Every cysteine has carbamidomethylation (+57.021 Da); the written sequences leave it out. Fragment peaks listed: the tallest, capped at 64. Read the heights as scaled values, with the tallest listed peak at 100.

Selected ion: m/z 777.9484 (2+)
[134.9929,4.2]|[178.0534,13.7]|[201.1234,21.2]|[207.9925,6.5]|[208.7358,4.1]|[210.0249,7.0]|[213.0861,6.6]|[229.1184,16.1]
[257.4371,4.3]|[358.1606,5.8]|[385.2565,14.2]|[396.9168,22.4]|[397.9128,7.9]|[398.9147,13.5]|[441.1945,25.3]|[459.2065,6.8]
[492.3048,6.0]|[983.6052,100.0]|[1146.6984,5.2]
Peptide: DLETLPFGIALPIR, strong
Matched intensity: 67%
From protein: Anaphase-promoting complex subunit 1 (ANAPC1, Q9H1A4)
Location: 943-956
Taxon: Homo sapiens
Neutral mass: 1553.882 Da
Labelled peaks:
mz,ion
201.1234,a2
229.1184,b2
358.1606,b3
385.2565,y3
441.1945,b4-H2O
459.2065,b4
492.3048,y9++
983.6052,y9

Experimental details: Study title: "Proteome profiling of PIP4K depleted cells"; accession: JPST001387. Sample origin: Homo sapiens. Sample details: strain: U2OS; material: cells. Enzymatic digestion was performed using trypsin. Data acquired on Q Exactive.